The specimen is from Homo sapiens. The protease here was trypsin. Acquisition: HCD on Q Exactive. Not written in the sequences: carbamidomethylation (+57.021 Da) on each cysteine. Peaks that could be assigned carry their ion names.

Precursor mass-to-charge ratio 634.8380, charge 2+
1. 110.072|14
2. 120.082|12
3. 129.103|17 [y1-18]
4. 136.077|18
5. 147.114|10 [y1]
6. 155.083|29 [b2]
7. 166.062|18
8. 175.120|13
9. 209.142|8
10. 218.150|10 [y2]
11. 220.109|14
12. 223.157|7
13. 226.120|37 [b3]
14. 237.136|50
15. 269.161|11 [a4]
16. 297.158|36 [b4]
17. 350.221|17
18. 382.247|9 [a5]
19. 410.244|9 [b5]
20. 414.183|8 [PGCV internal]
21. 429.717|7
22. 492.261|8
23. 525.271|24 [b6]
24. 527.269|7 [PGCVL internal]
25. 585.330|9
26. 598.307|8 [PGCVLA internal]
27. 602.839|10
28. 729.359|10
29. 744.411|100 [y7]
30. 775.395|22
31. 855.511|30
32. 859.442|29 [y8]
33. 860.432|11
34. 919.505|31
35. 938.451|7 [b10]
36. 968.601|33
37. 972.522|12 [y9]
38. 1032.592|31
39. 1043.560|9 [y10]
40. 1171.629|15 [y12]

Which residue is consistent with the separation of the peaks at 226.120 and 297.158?
The two peaks differ by 71.038; this matches alanine (A), residue mass 71.037.

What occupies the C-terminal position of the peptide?
Lysine (K).

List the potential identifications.
PGAALDPGCVLAK - 0.99

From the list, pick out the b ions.
b2, b3, b4, b5, b6 and b10.

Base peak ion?
m/z 744.411 is assigned as y7, that is, the last 7 residues (PGCVLAK), charge 1+.